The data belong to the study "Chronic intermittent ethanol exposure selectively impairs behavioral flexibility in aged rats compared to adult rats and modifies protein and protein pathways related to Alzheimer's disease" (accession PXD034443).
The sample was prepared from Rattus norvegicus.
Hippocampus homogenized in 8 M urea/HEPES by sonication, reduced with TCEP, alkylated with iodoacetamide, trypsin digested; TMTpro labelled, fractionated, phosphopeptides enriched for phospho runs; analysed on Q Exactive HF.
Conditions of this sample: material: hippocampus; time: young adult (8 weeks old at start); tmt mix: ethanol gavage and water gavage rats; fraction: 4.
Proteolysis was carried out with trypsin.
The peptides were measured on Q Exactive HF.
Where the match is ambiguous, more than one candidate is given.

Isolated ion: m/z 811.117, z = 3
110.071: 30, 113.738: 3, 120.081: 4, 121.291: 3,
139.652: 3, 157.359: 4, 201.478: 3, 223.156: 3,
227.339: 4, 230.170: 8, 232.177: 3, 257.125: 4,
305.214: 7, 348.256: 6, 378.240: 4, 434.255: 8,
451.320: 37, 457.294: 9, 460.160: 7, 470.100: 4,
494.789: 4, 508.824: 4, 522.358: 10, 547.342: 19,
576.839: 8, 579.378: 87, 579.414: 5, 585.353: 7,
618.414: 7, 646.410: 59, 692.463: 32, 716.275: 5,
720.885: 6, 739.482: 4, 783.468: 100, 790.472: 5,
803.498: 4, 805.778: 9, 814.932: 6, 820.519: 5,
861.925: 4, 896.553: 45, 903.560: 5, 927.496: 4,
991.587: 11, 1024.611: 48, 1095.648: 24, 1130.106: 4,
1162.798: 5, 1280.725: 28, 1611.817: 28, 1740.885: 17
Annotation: 451.320 y_1; 522.358 y_2; 579.378 y_3; 692.463 y_4; 820.519 y_5; 991.587 y_7; 434.255 b_1; 547.342 b_2; 646.410 b_3; 783.468 b_4; 896.553 b_5; 1024.611 b_6; 1095.648 b_7; 576.839 b_8 2+; 1280.725 b_9; 720.885 b_10 2+; 1611.817 b_12; 803.498 y_5-NH3; 861.925 b_13-NH3 2+; 618.414 a_3; 257.125 internal QAG; 460.160 internal QC(+57.02)GN; 110.071 H immonium; 305.214 whole tag
Putative IDs: {"(+304.21)-EIVHIQAGQC(+57.02)GNQIGAK(+304.21)": 0.50, "(+304.21)-EIVHLQAGQC(+57.02)GNQIGAK(+304.21)": 0.50}
These differ only by I and L, which have the same mass.